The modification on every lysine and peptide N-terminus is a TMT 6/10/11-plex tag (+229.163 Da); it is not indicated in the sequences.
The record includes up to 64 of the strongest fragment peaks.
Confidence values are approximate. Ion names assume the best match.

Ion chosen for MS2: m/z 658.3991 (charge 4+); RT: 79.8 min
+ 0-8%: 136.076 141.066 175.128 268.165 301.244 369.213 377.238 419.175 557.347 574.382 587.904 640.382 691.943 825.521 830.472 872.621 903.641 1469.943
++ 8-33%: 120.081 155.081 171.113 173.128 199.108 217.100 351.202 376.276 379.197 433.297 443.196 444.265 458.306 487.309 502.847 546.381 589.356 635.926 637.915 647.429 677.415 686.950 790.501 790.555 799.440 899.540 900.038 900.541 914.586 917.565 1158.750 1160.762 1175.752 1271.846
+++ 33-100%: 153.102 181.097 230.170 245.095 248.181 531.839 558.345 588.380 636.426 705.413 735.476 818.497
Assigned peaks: 120.081 imm(F) | 230.170 intact tag | 268.165 int. PGL | 369.213 int. TPGL | 376.276 y1 | 443.196 int. PM(ox)PT | 458.306 y9+++ | 487.309 b3 | 502.847 y5++ | 558.345 b4 | 587.904 y7++ | 636.426 y8++ | 677.415 a5 | 686.950 y9++ | 705.413 b5 | 735.476 y10++ | 790.501 a6 | 790.555 y3 | 818.497 b6 | 903.641 y4 | 917.565 b7 | 1271.846 y8 | 1469.943 y10
Sequences that fit: {"GISAFLVPM(ox)PTPGLTLGKK": "98%"}
Monoisotopic mass: 2629.5850 Da; Share of listed intensity explained: 46%; Precursor neutral mass: 2629.567 Da

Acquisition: The sample under study is from Equus caballus. Sample conditions: strain: Warmblood; material: gluteus medius muscle; mixed groups: myofibrillar myopathy and control horses in one TMT10 set; extract: RIPA buffer protein extract, tryptic peptides. Digest: trypsin. MS instrument: Q Exactive HF.